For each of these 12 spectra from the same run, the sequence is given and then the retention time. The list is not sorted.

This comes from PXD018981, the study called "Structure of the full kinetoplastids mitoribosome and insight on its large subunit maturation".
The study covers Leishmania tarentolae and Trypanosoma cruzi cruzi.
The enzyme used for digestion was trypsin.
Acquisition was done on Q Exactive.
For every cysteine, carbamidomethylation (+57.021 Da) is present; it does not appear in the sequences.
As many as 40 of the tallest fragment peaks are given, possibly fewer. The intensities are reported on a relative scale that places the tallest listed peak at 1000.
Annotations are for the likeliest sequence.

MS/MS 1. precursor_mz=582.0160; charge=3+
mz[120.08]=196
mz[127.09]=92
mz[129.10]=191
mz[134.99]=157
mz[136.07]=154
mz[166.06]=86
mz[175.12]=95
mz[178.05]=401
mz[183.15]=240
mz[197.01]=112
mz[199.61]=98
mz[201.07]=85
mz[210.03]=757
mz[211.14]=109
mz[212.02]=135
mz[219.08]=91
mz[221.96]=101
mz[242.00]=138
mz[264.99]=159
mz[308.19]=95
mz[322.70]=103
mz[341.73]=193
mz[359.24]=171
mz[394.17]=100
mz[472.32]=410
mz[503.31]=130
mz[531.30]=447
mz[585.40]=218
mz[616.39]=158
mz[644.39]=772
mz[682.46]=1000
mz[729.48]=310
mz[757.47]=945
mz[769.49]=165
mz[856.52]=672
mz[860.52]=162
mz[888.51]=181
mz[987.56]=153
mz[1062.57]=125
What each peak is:
y1 +R	175.12
y3 +LA	359.24
y4 +L	472.32
y5 +L	585.40
y6 +P	682.46
y6++	341.73
y7 +S	769.49
y8 +S	856.52
y9 +M	987.56
b4	531.30
b5 +L	644.39
b5++	322.70
b6 +L	757.47
b7 +M	888.51
b9 +SS	1062.57
a4	503.31
a5	616.39
a6	729.48
a7	860.52
internal-PL-CO	183.15
internal-PL	211.14
internal-MS	219.08
imm F	120.08
Interpretation: RFQVLLMSSPLLLAR
Certainty: high
Recorded at 133.7 min

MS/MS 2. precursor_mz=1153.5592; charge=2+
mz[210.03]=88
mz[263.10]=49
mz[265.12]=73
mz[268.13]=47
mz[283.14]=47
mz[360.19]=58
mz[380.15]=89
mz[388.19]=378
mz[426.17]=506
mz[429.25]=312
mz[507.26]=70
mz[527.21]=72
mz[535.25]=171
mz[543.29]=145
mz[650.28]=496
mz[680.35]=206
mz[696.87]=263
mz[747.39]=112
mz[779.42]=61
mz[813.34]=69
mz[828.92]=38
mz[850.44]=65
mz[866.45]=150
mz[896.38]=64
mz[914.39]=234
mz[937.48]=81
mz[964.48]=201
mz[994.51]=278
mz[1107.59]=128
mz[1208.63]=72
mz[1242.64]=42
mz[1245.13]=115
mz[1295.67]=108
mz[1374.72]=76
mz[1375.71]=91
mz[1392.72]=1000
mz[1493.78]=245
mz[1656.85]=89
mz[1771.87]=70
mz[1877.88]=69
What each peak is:
y4	429.25
y5 +N	543.29
y6 +H	680.35
y7 +V	779.42
y8 +S	866.45
y9 +A	937.48
y10 +G	994.51
y11 +L	1107.59
y12 +T	1208.63
y13 +S	1295.67
y14 +P	1392.72
y14++	696.87
y15 +T	1493.78
y15++	747.39
y16 +Y	1656.85
y16++	828.92
y17 +D	1771.87
b3 +[Gln->pyro-Glu]-QLY	388.19
b4 +F	535.25
b5 +D	650.28
b6 +Y	813.34
b7 +T	914.39
b17	1877.88
y14-H2O	1374.72
y14-NH3	1375.71
b7-H2O	896.38
a3	360.19
a4	507.26
internal-FD	263.10
internal-YT	265.12
internal-PNA	283.14
internal-DYT	380.15
internal-YFD	426.17
internal-FDYT	527.21
Interpretation: [Gln->pyro-Glu]-QLYFDYTPSTLGASVHNPNAK
Certainty: high
Recorded at 131.2 min

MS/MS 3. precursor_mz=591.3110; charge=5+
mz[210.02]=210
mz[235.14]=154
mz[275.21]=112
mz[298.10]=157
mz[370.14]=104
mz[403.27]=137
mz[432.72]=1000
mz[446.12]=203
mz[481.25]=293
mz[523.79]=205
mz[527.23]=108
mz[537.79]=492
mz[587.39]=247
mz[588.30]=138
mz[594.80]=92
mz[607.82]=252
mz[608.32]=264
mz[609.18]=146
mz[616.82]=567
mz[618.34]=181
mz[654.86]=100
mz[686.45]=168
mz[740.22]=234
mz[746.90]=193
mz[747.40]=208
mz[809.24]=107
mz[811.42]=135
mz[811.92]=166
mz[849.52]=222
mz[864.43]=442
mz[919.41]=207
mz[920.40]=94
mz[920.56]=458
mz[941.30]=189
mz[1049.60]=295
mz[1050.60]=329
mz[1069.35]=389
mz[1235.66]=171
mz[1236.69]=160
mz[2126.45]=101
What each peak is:
y2 +KK	275.21
y3 +Q	403.27
y5 +AL	587.39
y6 +V	686.45
y7 +Y	849.52
y8 +A	920.56
y9 +E	1049.60
y10 +W	1235.66
y10++	618.34
y13++ +GEA	746.90
y14++ +E	811.42
b8	864.43
b8++	432.72
b9++ +P	481.25
b10++ +L	537.79
b11++ +T	588.30
b12++ +G	616.82
b12-H2O++	607.82
b12-NH3++	608.32
y13++ isotope	747.40
y14++ isotope	811.92
y9 isotope	1050.60
Interpretation: HGEIREAAPLTGVEGEAWEAYVALQKK
Certainty: high
Recorded at 131.1 min

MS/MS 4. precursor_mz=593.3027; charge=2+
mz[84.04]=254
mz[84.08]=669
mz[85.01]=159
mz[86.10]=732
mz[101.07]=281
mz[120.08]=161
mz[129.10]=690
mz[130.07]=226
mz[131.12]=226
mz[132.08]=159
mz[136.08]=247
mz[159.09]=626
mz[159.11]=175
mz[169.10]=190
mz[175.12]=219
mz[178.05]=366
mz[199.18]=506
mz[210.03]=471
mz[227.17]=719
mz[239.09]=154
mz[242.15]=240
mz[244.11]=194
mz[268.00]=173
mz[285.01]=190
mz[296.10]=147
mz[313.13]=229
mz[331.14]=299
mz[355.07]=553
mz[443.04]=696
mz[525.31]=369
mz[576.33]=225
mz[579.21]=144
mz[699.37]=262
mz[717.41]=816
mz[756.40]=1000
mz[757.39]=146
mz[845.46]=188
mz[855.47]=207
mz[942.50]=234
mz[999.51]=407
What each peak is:
y1 +R	175.12
y5	525.31
y7 +SS	699.37
y8 +G	756.40
y9 +V	855.47
y10 +S	942.50
y11 +G	999.51
b2 +WG	244.11
b3 +S	331.14
b3-H2O	313.13
imm W	159.09
Interpretation: WGSVGSSPGVPR
Certainty: high
Recorded at 74.0 min

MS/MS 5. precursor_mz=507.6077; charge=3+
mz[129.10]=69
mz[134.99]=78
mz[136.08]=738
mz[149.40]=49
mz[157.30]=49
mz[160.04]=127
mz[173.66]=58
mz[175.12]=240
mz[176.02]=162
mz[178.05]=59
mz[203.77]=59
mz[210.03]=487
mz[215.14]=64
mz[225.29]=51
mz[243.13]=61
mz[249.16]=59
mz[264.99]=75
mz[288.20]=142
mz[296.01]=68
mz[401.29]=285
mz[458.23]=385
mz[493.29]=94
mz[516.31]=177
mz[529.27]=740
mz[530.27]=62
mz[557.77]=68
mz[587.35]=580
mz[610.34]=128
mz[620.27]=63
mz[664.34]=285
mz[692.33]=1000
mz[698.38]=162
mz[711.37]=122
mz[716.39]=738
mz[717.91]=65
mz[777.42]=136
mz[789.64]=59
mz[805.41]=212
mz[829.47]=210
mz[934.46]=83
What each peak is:
y1 +R	175.12
y2 +L	288.20
y3 +I	401.29
y4 +D	516.31
y5 +A	587.35
y6 +E	716.39
y7 +L	829.47
b4	458.23
b5 +A	529.27
b6 +Y	692.33
b7 +L	805.41
b8 +E	934.46
y6-H2O	698.38
a6	664.34
a7	777.42
internal-LE-CO	215.14
internal-LE	243.13
imm Y	136.08
Interpretation: RVSDAYLEADILR
Certainty: high
Recorded at 102.0 min

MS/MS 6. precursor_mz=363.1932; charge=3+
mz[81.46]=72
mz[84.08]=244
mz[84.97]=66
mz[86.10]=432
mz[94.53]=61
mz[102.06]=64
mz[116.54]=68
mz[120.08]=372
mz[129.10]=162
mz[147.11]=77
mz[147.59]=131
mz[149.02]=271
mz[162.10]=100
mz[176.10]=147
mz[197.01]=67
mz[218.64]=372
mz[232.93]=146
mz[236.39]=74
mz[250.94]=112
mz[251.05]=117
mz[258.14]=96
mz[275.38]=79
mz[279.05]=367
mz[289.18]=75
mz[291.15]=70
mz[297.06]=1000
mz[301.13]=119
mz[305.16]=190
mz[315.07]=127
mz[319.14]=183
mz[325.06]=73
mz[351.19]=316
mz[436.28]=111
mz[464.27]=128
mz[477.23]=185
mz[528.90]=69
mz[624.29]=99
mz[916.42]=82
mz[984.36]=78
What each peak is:
y1 +K	147.11
y4 +SNE	477.23
y5 +F	624.29
b2++ +RH	147.59
b3 +G	351.19
b3++	176.10
b4 +I	464.27
y1-H2O	129.10
y2-H2O	258.14
a4	436.28
imm K-NH3	84.08
imm L/I	86.10
imm E	102.06
imm F	120.08
Interpretation: RHGIFSNEK
Certainty: high
Recorded at 29.4 min

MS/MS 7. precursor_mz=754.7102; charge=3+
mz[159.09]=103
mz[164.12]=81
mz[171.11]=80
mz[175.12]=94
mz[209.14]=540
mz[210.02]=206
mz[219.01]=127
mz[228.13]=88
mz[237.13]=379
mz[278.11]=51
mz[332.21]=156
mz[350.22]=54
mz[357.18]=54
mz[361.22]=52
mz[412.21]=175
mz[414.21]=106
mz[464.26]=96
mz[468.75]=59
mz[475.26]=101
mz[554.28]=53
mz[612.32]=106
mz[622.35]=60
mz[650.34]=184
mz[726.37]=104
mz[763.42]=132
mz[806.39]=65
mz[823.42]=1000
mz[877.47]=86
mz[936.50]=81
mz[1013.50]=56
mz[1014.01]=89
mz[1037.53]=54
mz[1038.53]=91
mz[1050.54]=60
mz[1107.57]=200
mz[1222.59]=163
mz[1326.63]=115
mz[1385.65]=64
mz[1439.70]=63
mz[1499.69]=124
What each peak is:
y1 +R	175.12
y3 +SV	361.22
y4 +N	475.26
y5 +H	612.32
y6 +N	726.37
y7 +P	823.42
y7++	412.21
y8 +L	936.50
y8++	468.75
y9 +N	1050.54
y10 +G	1107.57
y10++	554.28
y11 +D	1222.59
y12 +Y	1385.65
y13 +N	1499.69
y17++	1013.50
b2 +HV	237.13
b3 +L	350.22
b4 +N	464.26
b5 +W	650.34
b6 +L	763.42
b7 +N	877.47
b11	1326.63
b12 +L	1439.70
y7-NH3	806.39
b3-H2O	332.21
a2	209.14
a5	622.35
internal-LN	228.13
internal-NY	278.11
internal-LNW	414.21
imm W	159.09
y17++ isotope	1014.01
Interpretation: HVLNWLNYDGNLPNHNSVR
Certainty: high
Recorded at 105.4 min

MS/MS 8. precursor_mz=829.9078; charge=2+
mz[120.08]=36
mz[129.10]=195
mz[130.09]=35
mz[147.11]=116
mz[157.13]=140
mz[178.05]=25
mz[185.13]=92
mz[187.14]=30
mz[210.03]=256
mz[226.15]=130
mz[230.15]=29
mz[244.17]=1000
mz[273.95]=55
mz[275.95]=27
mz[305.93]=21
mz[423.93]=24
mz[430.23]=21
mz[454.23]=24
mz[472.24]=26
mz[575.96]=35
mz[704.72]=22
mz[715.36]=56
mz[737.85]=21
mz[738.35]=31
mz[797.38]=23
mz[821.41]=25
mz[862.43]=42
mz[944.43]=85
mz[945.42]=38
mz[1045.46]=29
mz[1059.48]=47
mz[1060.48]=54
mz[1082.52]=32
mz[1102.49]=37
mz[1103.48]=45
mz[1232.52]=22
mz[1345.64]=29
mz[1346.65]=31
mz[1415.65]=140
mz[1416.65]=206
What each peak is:
y1 +K	147.11
y2 +P	244.17
y4 +AD	430.23
y7 +GYF	797.38
y8 +F	944.43
y9 +D	1059.48
y12 +GTK	1345.64
y13++ +E	737.85
b2 +AL	185.13
b5 +EGT	472.24
b7 +KD	715.36
b8 +F	862.43
b10 +GY	1082.52
b13 +FAD	1415.65
y1-H2O	129.10
y1-NH3	130.09
y2-H2O	226.15
b5-H2O	454.23
a2	157.13
prec-NH3++	821.41
internal-TK	230.15
imm F	120.08
y13++ isotope	738.35
y9 isotope	1060.48
y12 isotope	1346.65
b13 isotope	1416.65
Interpretation: ALEGTKDFGYFADPK
Certainty: high
Recorded at 98.0 min

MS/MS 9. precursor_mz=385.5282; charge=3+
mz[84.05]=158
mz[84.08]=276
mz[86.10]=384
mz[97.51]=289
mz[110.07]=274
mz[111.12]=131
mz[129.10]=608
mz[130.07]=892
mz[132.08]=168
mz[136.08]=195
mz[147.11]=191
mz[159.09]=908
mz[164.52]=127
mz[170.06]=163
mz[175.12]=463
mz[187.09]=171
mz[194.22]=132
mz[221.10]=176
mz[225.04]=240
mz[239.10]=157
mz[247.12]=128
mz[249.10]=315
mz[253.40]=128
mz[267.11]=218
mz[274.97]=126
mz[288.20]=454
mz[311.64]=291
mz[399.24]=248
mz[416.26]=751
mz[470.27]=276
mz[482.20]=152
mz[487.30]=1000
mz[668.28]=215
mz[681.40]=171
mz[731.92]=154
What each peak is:
y1 +R	175.12
y2 +L	288.20
y3 +Q	416.26
y4 +A	487.30
b2 +EH	267.11
b5 +GTG	482.20
b6 +W	668.28
y3-NH3	399.24
y4-NH3	470.27
b2-H2O	249.10
imm E-H2O	84.05
imm L/I	86.10
imm H	110.07
imm W	159.09
Interpretation: EHGTGWAQLR
Certainty: high
Recorded at 58.6 min

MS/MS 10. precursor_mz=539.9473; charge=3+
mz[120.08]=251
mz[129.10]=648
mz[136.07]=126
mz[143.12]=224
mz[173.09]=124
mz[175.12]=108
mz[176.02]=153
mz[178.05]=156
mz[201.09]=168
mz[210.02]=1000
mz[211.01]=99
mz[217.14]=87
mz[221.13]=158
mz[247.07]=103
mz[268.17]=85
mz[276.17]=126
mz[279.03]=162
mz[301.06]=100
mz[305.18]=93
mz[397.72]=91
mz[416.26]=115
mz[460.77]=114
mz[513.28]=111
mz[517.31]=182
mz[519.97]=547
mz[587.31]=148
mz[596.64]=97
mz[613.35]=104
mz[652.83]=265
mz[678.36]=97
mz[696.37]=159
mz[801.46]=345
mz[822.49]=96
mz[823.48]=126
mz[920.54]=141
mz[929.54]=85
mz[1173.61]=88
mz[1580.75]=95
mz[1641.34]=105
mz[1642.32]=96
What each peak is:
y1 +R	175.12
y3 +LQ	416.26
y4 +T	517.31
y7 +GNL	801.46
y8 +K	929.54
y10 +DE	1173.61
y10++	587.31
y11++ +M	652.83
b2 +EA	201.09
a2	173.09
Interpretation: EAIMDEKGNLTLQR
Certainty: high
Recorded at 81.5 min

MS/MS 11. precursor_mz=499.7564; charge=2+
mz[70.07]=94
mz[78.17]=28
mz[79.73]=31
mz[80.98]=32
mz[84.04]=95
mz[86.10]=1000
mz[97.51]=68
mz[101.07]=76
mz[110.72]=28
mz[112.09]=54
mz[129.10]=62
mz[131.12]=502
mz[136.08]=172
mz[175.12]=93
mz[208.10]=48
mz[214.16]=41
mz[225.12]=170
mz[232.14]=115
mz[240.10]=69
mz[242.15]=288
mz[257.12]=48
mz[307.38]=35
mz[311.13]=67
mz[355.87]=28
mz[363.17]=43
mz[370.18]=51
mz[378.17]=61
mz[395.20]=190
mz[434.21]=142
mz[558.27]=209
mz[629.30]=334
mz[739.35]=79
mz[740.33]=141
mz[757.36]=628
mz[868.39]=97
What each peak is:
y1 +R	175.12
y2 +G	232.14
y3 +Y	395.20
y4 +Y	558.27
y5 +A	629.30
y6 +Q	757.36
b2 +LQ	242.15
y3-NH3	378.17
y6-NH3	740.33
y7-NH3	868.39
b2-NH3	225.12
a2	214.16
internal-QQ	257.12
internal-QAY	363.17
imm Q-NH3	84.04
imm L/I	86.10
imm Q	101.07
imm R-NH3	112.09
imm Y	136.08
Interpretation: LQQAYYGR
Certainty: high
Recorded at 47.5 min

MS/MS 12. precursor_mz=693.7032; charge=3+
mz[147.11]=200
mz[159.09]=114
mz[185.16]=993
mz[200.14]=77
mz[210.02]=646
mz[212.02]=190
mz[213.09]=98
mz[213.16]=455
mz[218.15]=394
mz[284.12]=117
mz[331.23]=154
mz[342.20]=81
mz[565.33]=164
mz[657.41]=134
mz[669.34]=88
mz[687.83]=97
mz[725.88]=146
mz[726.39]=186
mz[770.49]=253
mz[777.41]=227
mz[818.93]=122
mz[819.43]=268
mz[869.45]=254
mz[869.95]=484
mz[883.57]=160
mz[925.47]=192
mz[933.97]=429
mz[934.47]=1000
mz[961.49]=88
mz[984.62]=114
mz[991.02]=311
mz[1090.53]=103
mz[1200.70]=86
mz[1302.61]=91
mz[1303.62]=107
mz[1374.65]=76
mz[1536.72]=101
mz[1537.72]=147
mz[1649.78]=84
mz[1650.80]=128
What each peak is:
y1 +K	147.11
y2 +A	218.15
y3 +I	331.23
y5 +AY	565.33
y7 +PD	777.41
y11++	669.34
y12++ +L	725.88
y13++ +W	818.93
y14++ +T	869.45
y15++ +E	933.97
b2 +VL	213.16
b3 +E	342.20
y2-H2O	200.14
y15-NH3++	925.47
a2	185.16
internal-PD	213.09
internal-PDA	284.12
imm W	159.09
y12++ isotope	726.39
y14++ isotope	869.95
Interpretation: VLETWLQRFEPDAYIAK
Certainty: high
Recorded at 133.4 min